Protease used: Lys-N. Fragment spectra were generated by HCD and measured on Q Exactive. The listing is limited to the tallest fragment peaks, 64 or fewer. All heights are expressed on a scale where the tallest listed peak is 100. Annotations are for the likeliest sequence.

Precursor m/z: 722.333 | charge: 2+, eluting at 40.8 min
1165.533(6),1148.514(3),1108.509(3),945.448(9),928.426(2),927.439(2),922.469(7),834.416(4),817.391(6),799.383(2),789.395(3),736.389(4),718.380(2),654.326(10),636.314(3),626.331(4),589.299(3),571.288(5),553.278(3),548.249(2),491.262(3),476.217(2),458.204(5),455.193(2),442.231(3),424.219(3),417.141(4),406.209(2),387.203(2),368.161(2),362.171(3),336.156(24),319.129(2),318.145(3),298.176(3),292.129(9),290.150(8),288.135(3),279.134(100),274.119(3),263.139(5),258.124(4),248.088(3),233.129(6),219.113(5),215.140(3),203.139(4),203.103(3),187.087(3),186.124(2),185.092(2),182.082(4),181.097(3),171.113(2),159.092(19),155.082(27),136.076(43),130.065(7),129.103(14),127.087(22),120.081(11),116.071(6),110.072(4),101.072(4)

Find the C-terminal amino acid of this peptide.
Tyrosine, written Y.

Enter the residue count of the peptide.
12 residues in total.

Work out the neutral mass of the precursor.
It comes to 1442.651 Da, via (m/z − 1.00728) × 2.

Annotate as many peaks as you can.
| m/z | ion |
|---|---|
| 279.134 | y2 |
| 136.076 | imm. Y |
| 155.082 | internal GP |
| 336.156 | y3 |
| 127.087 | internal GP-CO |
| 120.081 | imm. F |
| 654.326 | b6 |
| 945.448 | b8 |
| 292.129 | internal YQ |
| 817.391 | b7 |
| 1165.533 | b10 |
| 101.072 | imm. Q |
| 182.082 | y1 |
| 626.331 | a6 |
| 491.262 | b5 |
| 318.145 | y3-H2O |
| 1108.509 | b9 |
| 1148.514 | b10-NH3 |
| 636.314 | b6-H2O |
| 789.395 | a7 |
| 927.439 | b8-H2O |
| 455.193 | internal YYQ |
| 928.426 | b8-NH3 |
| 368.161 | internal FGY |
| 186.124 | b2 |
| 799.383 | b7-H2O |

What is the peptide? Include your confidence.
1. KGTFGYYQYGPY - almost certain

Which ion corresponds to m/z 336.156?
m/z 336.156 is assigned as y3, that is, the last 3 residues (GPY), charge 1+.

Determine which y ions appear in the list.
y1, y2 and y3.

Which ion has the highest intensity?
The peak at m/z 279.134 is assigned to y2, which represents the last 2 residues (PY), charge 1+.

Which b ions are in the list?
b2, b5, b6, b7, b8, b9 and b10.